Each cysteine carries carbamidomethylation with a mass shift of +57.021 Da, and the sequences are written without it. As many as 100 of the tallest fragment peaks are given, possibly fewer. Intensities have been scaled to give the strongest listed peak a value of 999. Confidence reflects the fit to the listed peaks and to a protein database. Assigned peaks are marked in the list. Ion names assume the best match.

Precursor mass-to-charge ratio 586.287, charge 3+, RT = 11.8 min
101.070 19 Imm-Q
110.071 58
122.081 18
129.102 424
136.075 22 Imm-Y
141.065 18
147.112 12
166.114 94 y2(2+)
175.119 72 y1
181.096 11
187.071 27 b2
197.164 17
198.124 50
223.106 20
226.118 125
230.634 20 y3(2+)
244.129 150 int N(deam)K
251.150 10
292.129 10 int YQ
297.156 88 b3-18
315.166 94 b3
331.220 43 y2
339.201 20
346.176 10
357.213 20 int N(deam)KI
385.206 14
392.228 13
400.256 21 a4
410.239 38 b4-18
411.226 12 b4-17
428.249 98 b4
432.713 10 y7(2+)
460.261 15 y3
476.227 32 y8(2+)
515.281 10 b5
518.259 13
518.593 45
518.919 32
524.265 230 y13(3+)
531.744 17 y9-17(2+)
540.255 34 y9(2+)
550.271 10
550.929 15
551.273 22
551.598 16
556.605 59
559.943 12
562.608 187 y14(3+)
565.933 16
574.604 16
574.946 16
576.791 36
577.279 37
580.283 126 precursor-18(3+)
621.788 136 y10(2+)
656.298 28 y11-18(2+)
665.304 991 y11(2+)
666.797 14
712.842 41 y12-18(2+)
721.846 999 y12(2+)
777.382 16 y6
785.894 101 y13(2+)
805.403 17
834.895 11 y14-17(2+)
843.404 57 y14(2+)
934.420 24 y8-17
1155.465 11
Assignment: AN(deam)KISYQSSSTEERR 99%
Bonds covered: 12 of 14 | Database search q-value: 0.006 | Taxon: Homo sapiens | Measured neutral mass: 1755.839 Da

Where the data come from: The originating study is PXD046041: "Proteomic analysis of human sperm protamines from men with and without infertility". This one is from Homo sapiens. Conditions of this sample: material: sperm; extract: acid-extracted protamines, gel bands of protamine 1 and 2. The protein sample was treated with trypsin for digestion. Instrument of acquisition: Orbitrap Fusion Lumos.